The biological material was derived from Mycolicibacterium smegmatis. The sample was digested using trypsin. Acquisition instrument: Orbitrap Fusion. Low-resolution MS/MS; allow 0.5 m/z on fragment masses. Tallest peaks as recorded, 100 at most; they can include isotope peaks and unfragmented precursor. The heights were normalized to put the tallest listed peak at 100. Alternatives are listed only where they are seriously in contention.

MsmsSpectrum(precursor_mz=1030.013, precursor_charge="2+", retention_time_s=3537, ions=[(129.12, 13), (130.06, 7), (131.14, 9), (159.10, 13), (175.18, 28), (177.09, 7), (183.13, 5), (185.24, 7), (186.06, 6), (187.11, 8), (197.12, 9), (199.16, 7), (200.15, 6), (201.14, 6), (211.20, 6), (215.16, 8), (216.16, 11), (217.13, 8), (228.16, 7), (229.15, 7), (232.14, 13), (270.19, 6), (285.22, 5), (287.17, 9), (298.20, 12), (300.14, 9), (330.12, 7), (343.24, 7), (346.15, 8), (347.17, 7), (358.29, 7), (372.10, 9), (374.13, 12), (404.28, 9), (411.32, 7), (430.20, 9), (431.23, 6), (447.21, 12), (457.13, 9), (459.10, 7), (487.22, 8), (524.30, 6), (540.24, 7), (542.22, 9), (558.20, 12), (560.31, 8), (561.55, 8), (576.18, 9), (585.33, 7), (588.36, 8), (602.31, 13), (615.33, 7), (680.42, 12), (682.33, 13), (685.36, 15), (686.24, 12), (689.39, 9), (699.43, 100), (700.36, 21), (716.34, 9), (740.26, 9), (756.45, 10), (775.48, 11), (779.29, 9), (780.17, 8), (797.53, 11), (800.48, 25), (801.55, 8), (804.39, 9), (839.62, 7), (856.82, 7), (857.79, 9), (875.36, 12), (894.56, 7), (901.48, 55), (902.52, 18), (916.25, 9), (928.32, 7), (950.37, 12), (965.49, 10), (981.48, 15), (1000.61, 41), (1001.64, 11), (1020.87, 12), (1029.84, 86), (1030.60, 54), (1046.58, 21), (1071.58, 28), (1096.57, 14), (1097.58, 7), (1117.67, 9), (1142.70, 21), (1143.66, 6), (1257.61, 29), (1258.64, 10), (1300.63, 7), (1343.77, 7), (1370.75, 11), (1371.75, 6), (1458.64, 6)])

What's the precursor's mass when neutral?
A neutral mass of 2058.011 Da follows from (m/z − 1.00728) × 2.

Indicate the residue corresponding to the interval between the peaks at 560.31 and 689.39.
The peaks are 129.08 apart, matching glutamate (E) with residue mass 129.04.

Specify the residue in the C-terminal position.
It is arginine (R).

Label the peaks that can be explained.
175.18	y1 +R
602.31	y5
699.43	y6 +P
800.48	y7 +T
901.48	y8 +T
1000.61	y9 +V
1071.58	y10 +A
1142.70	y11 +A
1257.61	y12 +D
1370.75	y13 +I
215.16	b2 +IT
431.23	b4 +TD
560.31	b5 +E
689.39	b6 +E
585.33	y5-NH3
197.12	b2-H2O
298.20	b3-H2O
542.22	b5-H2O
187.11	a2
700.36	y6 13C
801.55	y7 13C
902.52	y8 13C
1001.64	y9 13C
1143.66	y11 13C
1258.64	y12 13C
1371.75	y13 13C

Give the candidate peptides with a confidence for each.
ITTDEEIDAAVTTPPQTTR 0.99